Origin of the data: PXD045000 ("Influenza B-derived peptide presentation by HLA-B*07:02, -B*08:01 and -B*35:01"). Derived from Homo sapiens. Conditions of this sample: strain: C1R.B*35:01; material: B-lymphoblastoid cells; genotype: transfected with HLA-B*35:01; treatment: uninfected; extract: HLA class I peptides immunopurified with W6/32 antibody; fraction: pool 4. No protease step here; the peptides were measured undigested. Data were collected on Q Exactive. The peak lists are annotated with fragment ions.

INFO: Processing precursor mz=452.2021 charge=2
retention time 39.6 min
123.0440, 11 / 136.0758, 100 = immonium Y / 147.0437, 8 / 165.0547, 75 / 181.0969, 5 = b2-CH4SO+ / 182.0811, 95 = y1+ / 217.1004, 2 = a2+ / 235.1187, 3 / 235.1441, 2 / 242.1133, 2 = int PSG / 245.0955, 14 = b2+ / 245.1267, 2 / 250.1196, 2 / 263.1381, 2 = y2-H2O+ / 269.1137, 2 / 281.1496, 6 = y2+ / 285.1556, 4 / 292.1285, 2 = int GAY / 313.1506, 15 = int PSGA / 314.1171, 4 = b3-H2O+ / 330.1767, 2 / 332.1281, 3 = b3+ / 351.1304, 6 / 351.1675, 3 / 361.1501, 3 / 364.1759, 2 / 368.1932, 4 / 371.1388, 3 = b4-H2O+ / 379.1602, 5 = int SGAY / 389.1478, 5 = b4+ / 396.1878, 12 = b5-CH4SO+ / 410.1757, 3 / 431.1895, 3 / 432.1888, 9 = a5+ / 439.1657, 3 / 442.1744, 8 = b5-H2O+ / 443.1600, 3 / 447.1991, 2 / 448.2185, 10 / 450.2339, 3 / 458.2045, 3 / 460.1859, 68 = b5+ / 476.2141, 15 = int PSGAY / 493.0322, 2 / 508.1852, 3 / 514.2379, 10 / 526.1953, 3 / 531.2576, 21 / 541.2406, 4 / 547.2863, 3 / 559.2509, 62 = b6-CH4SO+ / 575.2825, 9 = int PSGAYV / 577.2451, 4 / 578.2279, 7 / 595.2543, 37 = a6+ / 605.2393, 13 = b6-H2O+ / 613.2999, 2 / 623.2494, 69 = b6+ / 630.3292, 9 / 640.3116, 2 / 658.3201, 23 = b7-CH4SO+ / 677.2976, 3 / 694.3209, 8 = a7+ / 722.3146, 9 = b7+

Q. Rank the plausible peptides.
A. M(+15.99)PSGAYVY (0.99)